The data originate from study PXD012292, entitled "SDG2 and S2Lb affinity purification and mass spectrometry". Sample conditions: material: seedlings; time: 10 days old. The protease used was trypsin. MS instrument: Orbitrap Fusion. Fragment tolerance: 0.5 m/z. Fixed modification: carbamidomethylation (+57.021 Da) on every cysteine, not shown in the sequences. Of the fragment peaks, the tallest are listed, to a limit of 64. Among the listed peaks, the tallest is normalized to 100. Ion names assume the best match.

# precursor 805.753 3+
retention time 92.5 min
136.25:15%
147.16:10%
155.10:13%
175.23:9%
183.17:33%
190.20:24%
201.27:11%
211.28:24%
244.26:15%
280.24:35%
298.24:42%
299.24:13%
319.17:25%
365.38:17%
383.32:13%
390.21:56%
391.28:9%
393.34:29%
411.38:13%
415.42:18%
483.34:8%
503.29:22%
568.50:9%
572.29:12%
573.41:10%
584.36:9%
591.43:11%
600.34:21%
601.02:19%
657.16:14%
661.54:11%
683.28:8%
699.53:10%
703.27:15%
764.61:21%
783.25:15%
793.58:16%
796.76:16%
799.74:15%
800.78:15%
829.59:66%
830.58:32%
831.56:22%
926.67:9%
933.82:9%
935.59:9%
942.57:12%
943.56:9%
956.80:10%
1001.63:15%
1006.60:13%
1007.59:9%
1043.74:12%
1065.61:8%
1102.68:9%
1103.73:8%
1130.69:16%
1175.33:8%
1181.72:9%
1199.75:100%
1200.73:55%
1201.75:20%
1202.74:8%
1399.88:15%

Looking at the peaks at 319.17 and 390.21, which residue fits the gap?
Here the gap is 71.04, a match for alanine (A) with its residue mass of 71.04.

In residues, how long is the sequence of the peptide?
Length: 23 residues.

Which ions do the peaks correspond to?
147.16 = y1 +K; 829.59 = y8; 415.42 = y8^2; 942.57 = y9 +L; 1043.74 = y10 +T; 1130.69 = y11 +S; 764.61 = y15^2; 190.20 = b1 +(+42.01)-M(+15.99); 319.17 = b2 +E; 390.21 = b3 +A; 503.29 = b4 +L; 703.27 = b6 +SI; 572.29 = b5-H2O; 391.28 = b3+i; 830.58 = y8+i

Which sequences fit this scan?
(+42.01)-M(+15.99)EALSINAPTQASTLPSGLQISK
Reliability: confident